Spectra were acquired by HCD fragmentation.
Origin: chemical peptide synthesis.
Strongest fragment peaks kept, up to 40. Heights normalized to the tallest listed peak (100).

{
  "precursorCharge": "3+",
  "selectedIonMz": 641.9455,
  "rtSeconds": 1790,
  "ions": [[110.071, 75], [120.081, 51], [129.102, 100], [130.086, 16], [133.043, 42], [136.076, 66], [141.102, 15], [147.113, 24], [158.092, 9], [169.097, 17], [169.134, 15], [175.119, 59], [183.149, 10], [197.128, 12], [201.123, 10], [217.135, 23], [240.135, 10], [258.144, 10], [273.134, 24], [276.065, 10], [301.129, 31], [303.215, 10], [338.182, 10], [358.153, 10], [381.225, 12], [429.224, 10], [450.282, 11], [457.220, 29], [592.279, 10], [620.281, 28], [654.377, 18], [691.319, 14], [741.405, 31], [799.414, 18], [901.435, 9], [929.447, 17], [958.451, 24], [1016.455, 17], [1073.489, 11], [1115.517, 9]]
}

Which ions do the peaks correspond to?
imm(H) 110.071, imm(F) 120.081, imm(C(cam)) 133.043, imm(Y) 136.076, y1-NH3+ 158.092, y1+ 175.119, y3-NH3++ 217.135, a2+ 273.134, int(C(cam)D) 276.065, b2+ 301.129, y2+ 303.215, b3+ 358.153, a4+ 429.224, y3+ 450.282, b4+ 457.220, b5+ 620.281, y5+ 654.377, b6+ 691.319, y6+ 741.405, y7+ 901.435, y8+ 958.451, y9+ 1073.489

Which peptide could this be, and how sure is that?
#1 HYGVYAC(cam)DGC(cam)SGFFKR	secure